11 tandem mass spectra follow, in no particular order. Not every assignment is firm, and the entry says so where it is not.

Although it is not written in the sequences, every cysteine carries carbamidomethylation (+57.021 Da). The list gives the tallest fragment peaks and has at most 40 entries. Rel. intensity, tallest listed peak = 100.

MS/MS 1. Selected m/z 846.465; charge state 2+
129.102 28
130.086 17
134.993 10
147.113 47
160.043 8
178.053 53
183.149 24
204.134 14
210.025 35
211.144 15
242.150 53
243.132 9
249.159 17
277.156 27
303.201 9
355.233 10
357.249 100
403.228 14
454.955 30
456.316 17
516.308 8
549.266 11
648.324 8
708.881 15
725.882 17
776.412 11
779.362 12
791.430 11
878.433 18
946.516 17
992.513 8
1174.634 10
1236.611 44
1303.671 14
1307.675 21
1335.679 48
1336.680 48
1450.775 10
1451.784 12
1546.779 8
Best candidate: GAIIGDTIVSGTEVPIK, carrying a sodium ion in place of a proton (+21.982 Da) at an undetermined site
Assignment confidence: 40%
Alternatives: none in contention
Labelled peaks: y1-H2O (129.102), y1-NH3 (130.086), y1 (147.113), int PI-CO (183.149), int PI (211.144), b3 (242.150), b4 (355.233), y3 (357.249), y4 (456.316), b6 (549.266), y14^2+ (725.882), b13 (1236.611), a14 (1307.675), b14 (1335.679), b14 isotope (1336.680), y14 (1450.775), y14 isotope (1451.784)

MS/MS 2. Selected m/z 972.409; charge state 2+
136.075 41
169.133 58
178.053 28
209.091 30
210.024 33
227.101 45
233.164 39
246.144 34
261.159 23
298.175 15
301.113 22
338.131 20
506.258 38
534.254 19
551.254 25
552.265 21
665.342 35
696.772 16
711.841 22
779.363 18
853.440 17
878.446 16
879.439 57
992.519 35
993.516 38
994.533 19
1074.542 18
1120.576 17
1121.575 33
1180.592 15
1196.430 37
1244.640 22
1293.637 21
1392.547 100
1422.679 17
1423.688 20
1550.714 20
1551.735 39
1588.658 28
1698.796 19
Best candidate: EPEPVPVGNPMDNSGYGY plus a sodium ion in place of a proton (+21.982 Da), site not determined
Assignment confidence: 40%
Alternatives: none in contention
Labelled peaks: Y immonium (136.075), b2-H2O (209.091), b2 (227.101), b3-H2O (338.131), b5-H2O (534.254), b5 (552.265), y11 (1196.430), y13 (1392.547), y15 (1588.658)

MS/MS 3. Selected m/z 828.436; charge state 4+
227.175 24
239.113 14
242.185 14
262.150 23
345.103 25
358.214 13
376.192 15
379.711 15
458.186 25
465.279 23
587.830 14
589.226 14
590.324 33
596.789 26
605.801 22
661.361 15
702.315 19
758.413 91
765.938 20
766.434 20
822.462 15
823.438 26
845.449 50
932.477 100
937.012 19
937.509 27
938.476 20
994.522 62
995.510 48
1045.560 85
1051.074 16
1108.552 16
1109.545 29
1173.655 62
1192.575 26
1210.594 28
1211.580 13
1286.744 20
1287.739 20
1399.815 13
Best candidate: IITHPNFN(+0.98)GNTLDNDIMLIKLSSPATLNSR
Assignment confidence: 95%
Alternatives: none in contention
Labelled peaks: b2 (227.175), int TH (239.113), int IK (242.185), y2 (262.150), int DND (345.103), int IML (358.214), y3 (376.192), y7^2+ (379.711), int LDND (458.186), b4 (465.279), y5 (590.324), b11-H2O^2+ (596.789), b11^2+ (605.801), y6 (661.361), y7 (758.413), y14^2+ (765.938), y14^2+ isotope (766.434), b7 (823.438), y8 (845.449), y9 (932.477), y17^2+ (937.012), y17^2+ isotope (937.509), b8 (938.476), y18^2+ (994.522), b9 (995.510), y10 (1045.560), y19^2+ (1051.074), b10 (1109.545), y11 (1173.655), b11-H2O (1192.575), b11 (1210.594), y12 (1286.744), y12 isotope (1287.739), y13 (1399.815)

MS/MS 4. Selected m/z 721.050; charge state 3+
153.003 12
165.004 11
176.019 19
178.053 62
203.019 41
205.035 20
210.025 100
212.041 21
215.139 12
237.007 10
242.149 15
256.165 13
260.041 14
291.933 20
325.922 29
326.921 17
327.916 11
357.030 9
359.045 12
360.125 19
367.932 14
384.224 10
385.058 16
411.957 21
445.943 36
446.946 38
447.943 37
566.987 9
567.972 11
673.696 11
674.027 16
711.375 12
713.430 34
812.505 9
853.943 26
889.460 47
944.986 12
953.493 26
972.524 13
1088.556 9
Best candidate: AALQAGIDKLADCVGLTLGPR + a sodium ion in place of a proton (+21.982 Da) (site open)
Assignment confidence: 40%
Alternatives: none in contention
Labelled peaks: int AGI (242.149), b3 (256.165), b4 (384.224), y19^3+ (673.696), y19^3+ isotope (674.027), y7 (713.430), y8 (812.505), y16^2+ (853.943), y17^2+ (889.460), y18-NH3^2+ (944.986), y18^2+ (953.493), y9 (972.524)

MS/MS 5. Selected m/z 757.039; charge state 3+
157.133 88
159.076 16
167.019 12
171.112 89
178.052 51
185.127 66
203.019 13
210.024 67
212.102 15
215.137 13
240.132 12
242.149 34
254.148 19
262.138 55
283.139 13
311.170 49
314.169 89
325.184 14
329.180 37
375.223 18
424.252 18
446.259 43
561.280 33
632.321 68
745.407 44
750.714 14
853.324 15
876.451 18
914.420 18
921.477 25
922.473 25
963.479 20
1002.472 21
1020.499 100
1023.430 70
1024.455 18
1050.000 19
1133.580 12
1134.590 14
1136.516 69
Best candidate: AVASISAGNDDLIGSMIADAIDK with a sodium ion in place of a proton (+21.982 Da); the site is not settled
Assignment confidence: 90%
Alternatives: none in contention
Labelled peaks: int IA-CO (157.133), int AS (159.076), b2 (171.112), int IA (185.127), b3 (242.149), y2 (262.138), b4-H2O (311.170), b4 (329.180), y3 (375.223), b5-H2O (424.252), y4 (446.259), y5 (561.280), y6 (632.321), y7 (745.407), y8 (876.451), y18^2+ (914.420), y9 (963.479), y10 (1020.499), b11 (1023.430), y21^2+ (1050.000), y11 (1133.580), y11 isotope (1134.590), b12 (1136.516)

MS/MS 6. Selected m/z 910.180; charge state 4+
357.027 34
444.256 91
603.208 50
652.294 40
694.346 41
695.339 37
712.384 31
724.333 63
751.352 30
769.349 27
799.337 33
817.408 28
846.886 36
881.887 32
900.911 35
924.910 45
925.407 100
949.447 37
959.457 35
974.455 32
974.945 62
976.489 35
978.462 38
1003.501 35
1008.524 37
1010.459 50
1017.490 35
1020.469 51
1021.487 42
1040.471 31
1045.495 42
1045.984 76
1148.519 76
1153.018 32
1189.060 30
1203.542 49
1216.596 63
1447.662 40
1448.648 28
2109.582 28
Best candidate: LMSKEVEDSELADVAAVSAGNN(+0.98)HEVGSMIAEAM(+15.99)SK selected as M+1
Assignment confidence: 45%
Alternatives: LMSKEVEDSELADVAAVSAGN(+0.98)NHEVGSMIAEAM(+15.99)SK selected as M+1 (45%)
Labelled peaks (best match): y6 (652.294), b13^2+ (724.333), b7 (817.408), y17^2+ (881.887), y18^2+ (925.407), y19^2+ (974.945), y20-CH4SO^2+ (978.462), y20^2+ (1010.459), y10 (1040.471), y21^2+ (1045.984), b10 (1148.519), y23^2+ (1153.018), b13 (1447.662)

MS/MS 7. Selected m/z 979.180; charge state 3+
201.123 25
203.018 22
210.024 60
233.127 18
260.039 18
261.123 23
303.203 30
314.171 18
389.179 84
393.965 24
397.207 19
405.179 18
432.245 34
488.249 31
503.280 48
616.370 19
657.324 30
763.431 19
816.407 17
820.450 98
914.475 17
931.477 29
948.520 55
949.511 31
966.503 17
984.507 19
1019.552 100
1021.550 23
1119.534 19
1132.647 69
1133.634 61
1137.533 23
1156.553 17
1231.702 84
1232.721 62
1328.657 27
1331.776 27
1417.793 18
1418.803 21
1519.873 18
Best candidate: QAAAKTNDLAGDGTTTSVVLAQGFIAEGVK selected as M+2
Assignment confidence: 90%
Alternatives: none in contention
Labelled peaks: y3 (303.203), int IAE (314.171), y4 (432.245), y5 (503.280), y6 (616.370), y7 (763.431), y8 (820.450), y9-NH3 (931.477), y9 (948.520), b10-H2O (966.503), b10 (984.507), y10 (1019.552), y11 (1132.647), b12 (1156.553), y12 (1231.702), y14 (1417.793), y14 isotope (1418.803)

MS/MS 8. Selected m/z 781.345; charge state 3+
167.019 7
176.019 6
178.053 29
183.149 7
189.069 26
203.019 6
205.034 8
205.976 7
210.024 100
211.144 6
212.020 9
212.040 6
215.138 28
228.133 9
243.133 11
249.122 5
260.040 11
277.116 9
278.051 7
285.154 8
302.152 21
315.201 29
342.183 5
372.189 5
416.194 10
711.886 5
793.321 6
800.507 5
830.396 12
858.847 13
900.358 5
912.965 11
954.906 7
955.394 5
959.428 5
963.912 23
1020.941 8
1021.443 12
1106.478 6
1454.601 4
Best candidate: MGINPIMMSAGELESGNAGEPAK, carrying a potassium ion in place of a proton (+37.956 Da) at an undetermined site
Assignment confidence: 40%
Alternatives: none in contention
Labelled peaks: b2 (189.069), int GIN (285.154), b3 (302.152), y3 (315.201), int PIM (342.183), y8^2+ (372.189), b4 (416.194), y16^2+ (793.321), y9 (830.396), y17^2+ (858.847), y19-H2O^2+ (954.906), y19-NH3^2+ (955.394), y10 (959.428), y19^2+ (963.912), y20^2+ (1020.941), y20^2+ isotope (1021.443), y15 (1454.601)

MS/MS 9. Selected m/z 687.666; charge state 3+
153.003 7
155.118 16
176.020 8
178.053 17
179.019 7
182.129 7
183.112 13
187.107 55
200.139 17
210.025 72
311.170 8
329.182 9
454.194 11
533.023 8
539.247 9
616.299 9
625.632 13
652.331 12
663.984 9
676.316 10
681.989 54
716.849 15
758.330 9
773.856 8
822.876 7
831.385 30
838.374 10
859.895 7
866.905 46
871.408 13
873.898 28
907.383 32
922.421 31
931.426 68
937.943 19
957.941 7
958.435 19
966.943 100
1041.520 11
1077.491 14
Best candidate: KAEAGGDELLGLPLESQQPA and a calcium ion in place of two protons (+37.947 Da), position not fixed by the fragments
Assignment confidence: 40%
Alternatives: none in contention
Labelled peaks: b2-H2O (182.129), b2-NH3 (183.112), y2 (187.107), b2 (200.139), b3-H2O (311.170), b3 (329.182), precursor-NH3^3+ (681.989), b8 (758.330), b9 (871.408), y8 (907.383), b18^2+ (937.943), b11 (1041.520), y10 (1077.491)

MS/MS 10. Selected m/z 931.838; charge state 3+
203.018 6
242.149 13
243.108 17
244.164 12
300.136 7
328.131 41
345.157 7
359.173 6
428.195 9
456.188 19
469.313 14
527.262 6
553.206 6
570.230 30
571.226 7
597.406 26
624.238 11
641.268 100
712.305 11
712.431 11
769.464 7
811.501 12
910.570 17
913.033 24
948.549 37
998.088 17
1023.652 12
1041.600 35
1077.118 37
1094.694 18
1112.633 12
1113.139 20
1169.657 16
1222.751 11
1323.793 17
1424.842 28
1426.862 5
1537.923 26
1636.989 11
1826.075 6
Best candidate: CALQ(-17.03)NAASVAGMVLTTQAIVVDKPKPK
Assignment confidence: 70%
Alternatives: none in contention
Labelled peaks: y2 (244.164), b3 (345.157), int VAGM (359.173), a4 (428.195), b4 (456.188), y4 (469.313), b5-NH3 (553.206), b5 (570.230), y5 (597.406), b6-NH3 (624.238), b6 (641.268), b7 (712.305), y6 (712.431), y14^2+ (769.464), y7 (811.501), y8 (910.570), y17^2+ (913.033), y18^2+ (948.549), y19^2+ (998.088), y9 (1023.652), y20^2+ (1041.600), y21^2+ (1077.118), y10 (1094.694), y22^2+ (1112.633), y22^2+ isotope (1113.139), y23^2+ (1169.657), y11 (1222.751), y12 (1323.793), y13 (1424.842), y14 (1537.923), y15 (1636.989)

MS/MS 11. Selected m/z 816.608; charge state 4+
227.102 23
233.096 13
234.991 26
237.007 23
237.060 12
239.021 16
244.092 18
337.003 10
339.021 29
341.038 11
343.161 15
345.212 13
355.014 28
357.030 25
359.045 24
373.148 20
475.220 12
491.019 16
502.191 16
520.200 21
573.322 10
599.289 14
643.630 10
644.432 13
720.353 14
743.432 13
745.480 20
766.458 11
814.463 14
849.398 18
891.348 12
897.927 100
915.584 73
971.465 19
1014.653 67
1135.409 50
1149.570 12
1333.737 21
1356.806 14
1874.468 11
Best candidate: MTLEDDADEDWFPEEPFEAFKEMRER selected as M+1
Assignment confidence: 90%
Alternatives: none in contention
Labelled peaks: b2 (233.096), b4 (475.220), y5 (720.353), y13^2+ (849.398), b8 (891.348), y14^2+ (897.927), y15^2+ (971.465), b10 (1135.409)

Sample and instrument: The sample is from Arabidopsis thaliana. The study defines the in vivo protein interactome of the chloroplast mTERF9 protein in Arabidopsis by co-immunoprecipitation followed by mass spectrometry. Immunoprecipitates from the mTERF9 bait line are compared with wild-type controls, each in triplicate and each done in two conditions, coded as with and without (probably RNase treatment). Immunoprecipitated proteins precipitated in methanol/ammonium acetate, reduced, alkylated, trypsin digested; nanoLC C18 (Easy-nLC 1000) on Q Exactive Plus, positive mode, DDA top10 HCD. The sample was digested using trypsin.